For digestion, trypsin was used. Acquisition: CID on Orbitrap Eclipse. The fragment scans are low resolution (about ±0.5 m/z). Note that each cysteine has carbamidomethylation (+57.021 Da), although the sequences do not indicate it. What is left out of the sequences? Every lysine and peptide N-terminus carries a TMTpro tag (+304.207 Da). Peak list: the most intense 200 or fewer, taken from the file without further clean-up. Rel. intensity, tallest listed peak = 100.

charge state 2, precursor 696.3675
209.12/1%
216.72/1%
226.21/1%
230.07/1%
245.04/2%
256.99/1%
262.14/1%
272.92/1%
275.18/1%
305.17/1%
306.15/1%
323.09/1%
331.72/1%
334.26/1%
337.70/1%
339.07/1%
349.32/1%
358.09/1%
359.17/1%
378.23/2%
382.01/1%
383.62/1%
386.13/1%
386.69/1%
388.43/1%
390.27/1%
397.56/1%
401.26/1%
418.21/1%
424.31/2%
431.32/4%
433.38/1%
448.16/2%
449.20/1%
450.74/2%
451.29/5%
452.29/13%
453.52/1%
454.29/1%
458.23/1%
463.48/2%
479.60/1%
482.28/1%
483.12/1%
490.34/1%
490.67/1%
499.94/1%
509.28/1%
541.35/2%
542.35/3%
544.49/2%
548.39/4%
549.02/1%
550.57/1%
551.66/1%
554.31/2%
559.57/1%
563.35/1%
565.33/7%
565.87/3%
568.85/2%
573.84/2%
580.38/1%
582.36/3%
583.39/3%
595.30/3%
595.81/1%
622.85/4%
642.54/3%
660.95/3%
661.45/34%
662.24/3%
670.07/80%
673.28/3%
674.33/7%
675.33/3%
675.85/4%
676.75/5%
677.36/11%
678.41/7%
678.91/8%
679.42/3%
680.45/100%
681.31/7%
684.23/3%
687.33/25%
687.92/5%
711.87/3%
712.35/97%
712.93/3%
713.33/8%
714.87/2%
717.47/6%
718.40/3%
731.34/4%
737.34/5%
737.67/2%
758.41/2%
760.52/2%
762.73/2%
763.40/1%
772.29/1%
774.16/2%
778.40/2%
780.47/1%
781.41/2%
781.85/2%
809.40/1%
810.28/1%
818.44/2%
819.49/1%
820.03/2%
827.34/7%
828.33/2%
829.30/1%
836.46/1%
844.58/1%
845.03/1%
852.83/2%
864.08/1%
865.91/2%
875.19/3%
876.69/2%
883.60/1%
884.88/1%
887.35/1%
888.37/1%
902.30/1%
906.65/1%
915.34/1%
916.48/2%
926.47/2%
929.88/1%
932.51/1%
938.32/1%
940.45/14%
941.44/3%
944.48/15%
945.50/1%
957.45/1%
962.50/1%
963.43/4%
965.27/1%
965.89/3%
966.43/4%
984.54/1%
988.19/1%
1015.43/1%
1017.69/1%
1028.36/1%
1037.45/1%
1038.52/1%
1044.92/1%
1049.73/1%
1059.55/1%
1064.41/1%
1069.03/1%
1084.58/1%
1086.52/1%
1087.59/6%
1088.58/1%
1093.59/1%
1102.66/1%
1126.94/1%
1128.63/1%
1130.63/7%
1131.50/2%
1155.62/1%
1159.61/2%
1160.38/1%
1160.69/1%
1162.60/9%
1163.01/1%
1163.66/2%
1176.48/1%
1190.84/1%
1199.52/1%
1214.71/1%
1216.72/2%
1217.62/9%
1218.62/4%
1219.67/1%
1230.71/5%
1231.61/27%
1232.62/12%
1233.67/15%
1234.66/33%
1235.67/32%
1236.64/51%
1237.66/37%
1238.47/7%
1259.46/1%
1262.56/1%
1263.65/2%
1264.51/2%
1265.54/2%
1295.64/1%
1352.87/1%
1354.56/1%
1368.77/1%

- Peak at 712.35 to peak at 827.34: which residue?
  Subtraction gives 114.99, which matches the residue mass of aspartate (D) (115.03).

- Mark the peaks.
  b3 = 680.45, y5 = 712.35, precursor-H2O^2+ = 687.33, b5 = 944.48, y7 = 940.45, b1 = 452.29, b7 = 1217.62, b3 13C = 681.31, b2 = 565.33, y6 = 827.34, b6 = 1130.63, b7 13C = 1218.62, y7 13C = 941.44, a1 = 424.31, a5 = 916.48, b6 13C = 1131.50, y3 = 448.16, b4 = 781.41, y6 13C = 828.33, b5 13C = 945.50

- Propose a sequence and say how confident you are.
  FIDTYWSR
Chance of being right: 99%
Alternatives: none found

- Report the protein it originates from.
  Acetyl-coenzyme A synthetase (acsA, A0A291QD06), residues 485 to 492; the same sequence is also encoded elsewhere (other genes: 1).